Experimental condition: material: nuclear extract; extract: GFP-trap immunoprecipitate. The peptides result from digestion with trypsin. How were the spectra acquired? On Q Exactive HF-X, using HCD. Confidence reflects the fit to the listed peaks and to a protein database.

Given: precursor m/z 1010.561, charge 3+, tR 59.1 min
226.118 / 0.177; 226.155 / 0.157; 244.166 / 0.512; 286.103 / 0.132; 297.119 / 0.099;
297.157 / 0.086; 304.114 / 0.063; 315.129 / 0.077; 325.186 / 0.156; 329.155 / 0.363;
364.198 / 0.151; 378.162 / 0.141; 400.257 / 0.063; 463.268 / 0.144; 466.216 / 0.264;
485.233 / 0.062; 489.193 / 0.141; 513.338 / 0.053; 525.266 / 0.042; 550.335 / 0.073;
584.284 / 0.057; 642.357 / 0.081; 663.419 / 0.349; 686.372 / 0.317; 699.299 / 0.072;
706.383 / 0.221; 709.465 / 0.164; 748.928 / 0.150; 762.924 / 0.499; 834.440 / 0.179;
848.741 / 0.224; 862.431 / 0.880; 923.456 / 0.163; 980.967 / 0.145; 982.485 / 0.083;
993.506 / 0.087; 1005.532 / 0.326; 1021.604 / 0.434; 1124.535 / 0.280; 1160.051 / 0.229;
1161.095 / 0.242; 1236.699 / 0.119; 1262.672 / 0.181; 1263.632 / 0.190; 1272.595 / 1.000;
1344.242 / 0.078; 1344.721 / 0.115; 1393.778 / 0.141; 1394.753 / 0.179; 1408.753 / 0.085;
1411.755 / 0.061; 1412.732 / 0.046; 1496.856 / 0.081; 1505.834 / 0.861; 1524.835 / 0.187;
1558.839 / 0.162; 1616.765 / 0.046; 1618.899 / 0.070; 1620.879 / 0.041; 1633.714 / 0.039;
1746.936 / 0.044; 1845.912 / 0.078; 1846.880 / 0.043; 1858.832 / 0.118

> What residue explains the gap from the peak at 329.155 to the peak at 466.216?
With a residue mass of 137.059, histidine (H) matches the gap of 137.061.

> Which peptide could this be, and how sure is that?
{"RGDHPWIPKPVQIPATSQPSQPVLGVPK": "99%"}

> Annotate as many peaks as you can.
244.166 -> y2, 400.257 -> y4, 513.338 -> y5, 709.465 -> y7, 1021.604 -> y10, 1236.699 -> y12, 1408.753 -> y14, 1505.834 -> y15, 1618.899 -> y16, 329.155 -> b3, 466.216 -> b4, 862.431 -> b7, 642.357 -> b11²⁺, 1411.755 -> b12, 706.383 -> b12²⁺, 1524.835 -> b13, 762.924 -> b13²⁺, 1161.095 -> b21²⁺, 1344.242 -> b25²⁺, 1393.778 -> b26²⁺, 226.155 -> y2-H2O, 1394.753 -> b12-NH3, 834.440 -> a7, 1496.856 -> a13, 226.118 -> internal-QP, 325.186 -> internal-PVQ, 485.233 -> internal-PATSQ, 550.335 -> internal-PKPVQ, 663.419 -> internal-PKPVQI

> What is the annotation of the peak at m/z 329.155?
The peak at m/z 329.155 belongs to b3, i.e. the first 3 residues (RGD), charge 1+.

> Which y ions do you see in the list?
y2, y4, y5, y7, y10, y12, y14, y15 and y16.